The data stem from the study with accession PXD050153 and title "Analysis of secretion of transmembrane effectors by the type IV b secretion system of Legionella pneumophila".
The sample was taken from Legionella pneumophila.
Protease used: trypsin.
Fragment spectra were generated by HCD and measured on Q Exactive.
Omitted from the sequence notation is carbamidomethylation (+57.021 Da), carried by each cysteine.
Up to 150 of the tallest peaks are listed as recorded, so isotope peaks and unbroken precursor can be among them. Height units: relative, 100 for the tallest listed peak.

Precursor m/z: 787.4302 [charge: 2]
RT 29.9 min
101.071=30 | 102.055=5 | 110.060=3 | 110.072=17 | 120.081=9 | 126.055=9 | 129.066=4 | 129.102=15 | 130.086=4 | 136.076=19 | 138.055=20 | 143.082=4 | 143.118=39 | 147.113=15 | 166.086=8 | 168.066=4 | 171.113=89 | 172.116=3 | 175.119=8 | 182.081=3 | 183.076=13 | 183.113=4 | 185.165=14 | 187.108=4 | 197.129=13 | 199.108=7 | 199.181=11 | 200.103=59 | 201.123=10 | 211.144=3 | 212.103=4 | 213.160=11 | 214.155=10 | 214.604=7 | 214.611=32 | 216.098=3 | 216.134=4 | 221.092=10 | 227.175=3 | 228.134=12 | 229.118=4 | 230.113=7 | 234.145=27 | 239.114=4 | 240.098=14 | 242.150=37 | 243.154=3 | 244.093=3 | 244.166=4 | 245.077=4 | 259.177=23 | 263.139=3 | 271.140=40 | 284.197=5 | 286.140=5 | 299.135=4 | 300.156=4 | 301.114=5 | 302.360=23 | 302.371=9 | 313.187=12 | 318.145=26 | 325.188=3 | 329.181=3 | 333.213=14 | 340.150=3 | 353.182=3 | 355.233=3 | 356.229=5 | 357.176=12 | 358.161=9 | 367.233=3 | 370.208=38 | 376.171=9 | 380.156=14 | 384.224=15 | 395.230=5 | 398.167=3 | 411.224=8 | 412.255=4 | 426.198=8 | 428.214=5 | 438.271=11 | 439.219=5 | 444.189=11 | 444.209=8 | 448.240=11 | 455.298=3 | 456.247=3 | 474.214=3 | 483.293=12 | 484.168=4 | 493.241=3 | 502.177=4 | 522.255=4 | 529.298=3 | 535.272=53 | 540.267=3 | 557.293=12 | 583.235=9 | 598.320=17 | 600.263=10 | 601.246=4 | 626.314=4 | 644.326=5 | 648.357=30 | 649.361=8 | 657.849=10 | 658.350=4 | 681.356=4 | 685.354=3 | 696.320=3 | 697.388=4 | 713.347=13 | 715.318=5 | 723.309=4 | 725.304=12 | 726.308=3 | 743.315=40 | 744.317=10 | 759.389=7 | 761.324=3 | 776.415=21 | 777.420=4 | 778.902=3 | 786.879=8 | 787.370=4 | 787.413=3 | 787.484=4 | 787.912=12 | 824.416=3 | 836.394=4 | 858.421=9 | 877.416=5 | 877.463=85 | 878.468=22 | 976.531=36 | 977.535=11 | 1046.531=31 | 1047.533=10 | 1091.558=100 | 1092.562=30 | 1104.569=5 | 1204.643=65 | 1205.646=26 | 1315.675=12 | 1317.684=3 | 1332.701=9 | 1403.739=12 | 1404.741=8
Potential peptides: {"VAAQLDVTQISDVSK": "99%"}
Chemical formula: C67H116N18O25
Calculated mass: 1572.8359 Da
Precursor error: +6.3 ppm
Cleavages seen: 13 of 14
Precursor neutral mass: 1572.846 Da
Marked peaks:
* 101.071 = immonium Q
* 129.102 = y1-H2O
* 130.086 = y1-NH3
* 143.082 = AA internal
* 143.118 = a2
* 147.113 = y1
* 171.113 = b2
* 172.116 = b2 isotope
* 183.113 = VT-H2O internal
* 187.108 = VS internal
* 200.103 = AQ internal
* 201.123 = VT internal
* 212.103 = TQ-H2O internal
* 214.155 = a3
* 216.134 = y2-H2O
* 229.118 = LD internal
* 230.113 = TQ internal
* 234.145 = y2
* 242.150 = b3
* 243.154 = b3 isotope
* 271.140 = AAQ internal
* 313.187 = AQL internal
* 329.181 = VTQ internal
* 333.213 = y3
* 353.182 = b4-NH3
* 357.176 = QLD internal
* 370.208 = b4
* 384.224 = AAQL internal
* 428.214 = AQLD internal
* 444.209 = DVTQ internal
* 448.240 = y4
* 455.298 = a5
* 456.247 = QLDV internal
* 483.293 = b5
* 535.272 = y5
* 598.320 = b6
* 648.357 = y6
* 649.361 = y6 isotope
* 657.849 = y12-H2O++
* 658.350 = y12-H2O++ isotope
* 697.388 = b7
* 759.389 = y7-NH3
* 776.415 = y7
* 777.420 = y7 isotope
* 877.463 = y8
* 878.468 = y8 isotope
* 976.531 = y9
* 977.535 = y9 isotope
* 1091.558 = y10
* 1092.562 = y10 isotope
* 1204.643 = y11
* 1205.646 = y11 isotope
* 1315.675 = y12-NH3
* 1332.701 = y12
* 1403.739 = y13
* 1404.741 = y13 isotope